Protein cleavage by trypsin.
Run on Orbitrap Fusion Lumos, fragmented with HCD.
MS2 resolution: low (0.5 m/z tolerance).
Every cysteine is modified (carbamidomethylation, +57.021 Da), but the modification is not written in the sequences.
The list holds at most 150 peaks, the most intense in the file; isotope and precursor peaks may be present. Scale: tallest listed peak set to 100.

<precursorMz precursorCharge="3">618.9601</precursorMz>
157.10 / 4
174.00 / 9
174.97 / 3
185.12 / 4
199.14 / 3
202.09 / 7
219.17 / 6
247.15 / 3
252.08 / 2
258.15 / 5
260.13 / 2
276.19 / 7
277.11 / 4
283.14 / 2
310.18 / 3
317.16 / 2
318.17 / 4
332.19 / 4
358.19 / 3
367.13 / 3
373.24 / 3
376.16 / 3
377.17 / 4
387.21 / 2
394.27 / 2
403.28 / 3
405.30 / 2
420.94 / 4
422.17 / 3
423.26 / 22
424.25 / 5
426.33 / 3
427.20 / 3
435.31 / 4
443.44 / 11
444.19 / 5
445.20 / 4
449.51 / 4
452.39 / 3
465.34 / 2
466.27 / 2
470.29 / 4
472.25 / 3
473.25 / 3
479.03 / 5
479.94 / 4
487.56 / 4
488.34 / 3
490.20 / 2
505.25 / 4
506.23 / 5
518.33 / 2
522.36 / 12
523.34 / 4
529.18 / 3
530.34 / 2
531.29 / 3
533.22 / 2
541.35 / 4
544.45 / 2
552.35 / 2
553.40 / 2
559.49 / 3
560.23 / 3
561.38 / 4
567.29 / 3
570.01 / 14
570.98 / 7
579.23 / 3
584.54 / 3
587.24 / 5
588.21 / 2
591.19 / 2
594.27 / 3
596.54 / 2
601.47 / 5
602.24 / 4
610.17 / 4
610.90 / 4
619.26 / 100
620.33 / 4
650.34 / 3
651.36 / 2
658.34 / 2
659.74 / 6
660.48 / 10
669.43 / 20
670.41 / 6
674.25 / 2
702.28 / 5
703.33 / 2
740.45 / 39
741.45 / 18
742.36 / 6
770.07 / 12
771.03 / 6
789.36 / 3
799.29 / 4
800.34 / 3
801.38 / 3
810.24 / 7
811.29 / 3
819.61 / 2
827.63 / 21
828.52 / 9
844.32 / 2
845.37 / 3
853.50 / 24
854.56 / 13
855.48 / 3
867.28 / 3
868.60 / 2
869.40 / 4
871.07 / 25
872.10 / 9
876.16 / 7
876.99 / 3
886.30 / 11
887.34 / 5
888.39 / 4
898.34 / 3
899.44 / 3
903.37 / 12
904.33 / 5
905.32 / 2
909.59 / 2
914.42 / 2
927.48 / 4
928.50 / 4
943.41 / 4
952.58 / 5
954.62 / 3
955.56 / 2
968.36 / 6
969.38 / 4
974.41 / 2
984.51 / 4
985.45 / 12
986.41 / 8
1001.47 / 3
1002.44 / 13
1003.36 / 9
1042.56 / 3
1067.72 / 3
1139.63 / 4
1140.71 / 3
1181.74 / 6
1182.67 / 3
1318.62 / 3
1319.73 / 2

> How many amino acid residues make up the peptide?
The peptide has 16 residues.

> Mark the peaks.
y(2) (276.19) | y(3) (423.26) | y(4) (522.36) | y(5) (669.43) | y(6) (740.45) | y(7) (853.50) | y(8) (952.58) | y(9) (1067.72) | y(10) (1181.74) | y(13)(2+) (770.07) | y(14)(2+) (827.63) | y(15)(2+) (871.07) | b(2) (202.09) | b(3) (317.16) | b(6) (674.25) | b(8) (903.37) | b(8)(2+) (452.39) | b(9) (1002.44) | y(2)-H2O (258.15) | y(3)-H2O (405.30) | b(2)-NH3 (185.12) | y(3) 13C (424.25) | y(4) 13C (523.34) | y(5) 13C (670.41) | y(7) 13C (854.56) | b(8) 13C (904.33) | b(9) 13C (1003.36) | y(10) 13C (1182.67)

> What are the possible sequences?
NSDGYHNDVIAFVFEK
ID confidence: secure
Close rivals: none close

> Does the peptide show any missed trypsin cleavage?
Count: 0.

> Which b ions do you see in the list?
b2, b3, b6, b8 and b9.